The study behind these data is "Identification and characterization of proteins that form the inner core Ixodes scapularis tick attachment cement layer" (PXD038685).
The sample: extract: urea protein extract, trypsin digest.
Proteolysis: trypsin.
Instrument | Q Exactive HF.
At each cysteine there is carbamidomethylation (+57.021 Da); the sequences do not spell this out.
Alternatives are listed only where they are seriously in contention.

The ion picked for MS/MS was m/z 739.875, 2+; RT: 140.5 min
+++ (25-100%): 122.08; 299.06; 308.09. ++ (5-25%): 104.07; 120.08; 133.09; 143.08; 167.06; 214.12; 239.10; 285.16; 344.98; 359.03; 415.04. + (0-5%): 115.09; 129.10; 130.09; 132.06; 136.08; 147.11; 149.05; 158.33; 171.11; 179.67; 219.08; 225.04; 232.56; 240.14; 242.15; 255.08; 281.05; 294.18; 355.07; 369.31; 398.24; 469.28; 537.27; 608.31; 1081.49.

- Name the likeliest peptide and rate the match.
  1. [Carbamyl]-VAALAECIANEFK, 0.90

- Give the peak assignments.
  b3 285.16
b2 214.12
immonium F 120.08
b1 143.08
b4 398.24
y9 1081.49
y1 147.11
y5 608.31
y2 294.18
y1-H2O 129.10
b5 469.28
a1 115.09
y4 537.27
y1-NH3 130.09

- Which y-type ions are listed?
  y1, y2, y4, y5 and y9.

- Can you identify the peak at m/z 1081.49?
  The peak at m/z 1081.49 is y9: the last 9 residues (AECIANEFK), charge 1+.

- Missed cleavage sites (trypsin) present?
  Zero.